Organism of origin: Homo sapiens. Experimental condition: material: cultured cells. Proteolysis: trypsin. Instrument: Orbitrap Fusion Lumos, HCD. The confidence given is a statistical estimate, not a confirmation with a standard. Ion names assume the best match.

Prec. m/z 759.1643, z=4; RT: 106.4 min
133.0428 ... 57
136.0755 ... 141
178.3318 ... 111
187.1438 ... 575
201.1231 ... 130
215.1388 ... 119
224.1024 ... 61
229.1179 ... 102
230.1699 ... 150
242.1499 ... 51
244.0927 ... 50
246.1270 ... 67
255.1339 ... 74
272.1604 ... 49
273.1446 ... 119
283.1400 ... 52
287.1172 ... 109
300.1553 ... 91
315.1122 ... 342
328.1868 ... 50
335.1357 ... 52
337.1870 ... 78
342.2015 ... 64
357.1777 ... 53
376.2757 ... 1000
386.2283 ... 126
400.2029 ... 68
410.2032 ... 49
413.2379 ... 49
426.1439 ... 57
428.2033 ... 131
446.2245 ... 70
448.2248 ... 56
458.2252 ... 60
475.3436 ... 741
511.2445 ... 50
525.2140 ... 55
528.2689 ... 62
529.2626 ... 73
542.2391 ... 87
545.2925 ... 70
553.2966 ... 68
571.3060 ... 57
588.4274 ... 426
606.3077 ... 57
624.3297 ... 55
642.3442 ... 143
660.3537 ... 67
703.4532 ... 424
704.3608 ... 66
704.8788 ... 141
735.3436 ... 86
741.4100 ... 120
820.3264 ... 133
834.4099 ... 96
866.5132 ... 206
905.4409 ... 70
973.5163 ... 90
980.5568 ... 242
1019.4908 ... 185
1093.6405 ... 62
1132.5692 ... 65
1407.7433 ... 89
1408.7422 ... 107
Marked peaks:
  376.2757 y1 +K(tmt)
  475.3436 y2 +V
  588.4274 y3 +L
  703.4532 y4 +D
  866.5132 y5 +Y
  980.5568 y6 +N
  1093.6405 y7 +I
  1407.7433 y10 +PGC(cam)
  215.1388 b2 +TI
  660.3537 b7
  973.5163 b10 +VVD
  458.2252 b5-H2O
  571.3060 b6-H2O
  642.3442 b7-H2O
  741.4100 b8-H2O
  187.1438 a2
  201.1231 internal IS
  229.1179 internal DL
  242.1499 internal IQ
  272.1604 internal SLA
  283.1400 internal QPG
  300.1553 internal IDA
  315.1122 internal PGC(cam)
  328.1868 internal VDL
  342.2015 internal DLI
  413.2379 internal LIDA
  542.2391 internal PGC(cam)IN
  133.0428 immonium C(cam)
  136.0755 immonium Y
  230.1699 cleaved tag
  1408.7422 y10 isotope
Possible peptides:
1. TISSSLAVVDLIDAIQPGC(cam)INYDLVK(tmt) (0.90)
Mods: carbamidomethylation on C19 and a TMT 6/10/11-plex tag on K26 | Chemical formula: C132[13C]4H226N31[15N]O43S | Theoretical neutral mass: 3032.6307 Da | Error: -0.9 ppm | Explained intensity: 69% | Backbone bonds with an ion: 11 of 25 | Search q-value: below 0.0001 | Measured neutral mass: 3032.628 Da